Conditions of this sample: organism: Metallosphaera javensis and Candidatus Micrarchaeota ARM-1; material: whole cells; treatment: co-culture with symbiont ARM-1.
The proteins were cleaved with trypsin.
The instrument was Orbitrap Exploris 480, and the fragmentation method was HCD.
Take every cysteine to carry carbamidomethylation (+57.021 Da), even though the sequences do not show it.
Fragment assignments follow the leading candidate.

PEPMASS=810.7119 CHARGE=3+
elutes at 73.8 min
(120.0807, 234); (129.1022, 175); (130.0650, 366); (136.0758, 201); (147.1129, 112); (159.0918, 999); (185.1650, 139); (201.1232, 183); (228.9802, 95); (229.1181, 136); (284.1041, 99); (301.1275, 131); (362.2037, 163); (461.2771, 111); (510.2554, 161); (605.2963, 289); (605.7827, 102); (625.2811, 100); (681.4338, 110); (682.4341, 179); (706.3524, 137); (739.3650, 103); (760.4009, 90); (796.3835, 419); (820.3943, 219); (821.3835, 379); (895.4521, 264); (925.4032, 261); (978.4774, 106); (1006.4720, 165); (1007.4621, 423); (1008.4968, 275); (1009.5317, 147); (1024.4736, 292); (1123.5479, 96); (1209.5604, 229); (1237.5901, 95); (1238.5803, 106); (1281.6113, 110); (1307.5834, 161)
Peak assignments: 147.1129 [y1]; 510.2554 [y4]; 625.2811 [y5]; 925.4032 [y7]; 1024.4736 [y8]; 1123.5479 [y9]; 1237.5901 [y10]; 605.2963 [b5]; 706.3524 [b6]; 821.3835 [b7]; 1007.4621 [b8]; 1307.5834 [b10]; 129.1022 [y1-H2O]; 1006.4720 [y8-H2O]; 796.3835 [y12-H2O 2+]; 201.1232 [int(VT)]; 301.1275 [int(WN)]; 136.0758 [imm(Y)]; 159.0918 [imm(W)]
Top hit: RADYVTN[+0.9840]WWNVVNWDYAEK
Chance of being right: 85%
Other possibilities: RADYVTNWWN[+0.9840]VVNWDYAEK (10%)
Localization is not certain.
Theoretical neutral mass: 2429.1077 Da | Intensity explained: 59% | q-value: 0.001 | Measured neutral mass: 2429.114 Da | Residues the ladder does not order: R1-V5, N13-W14, Y16-E18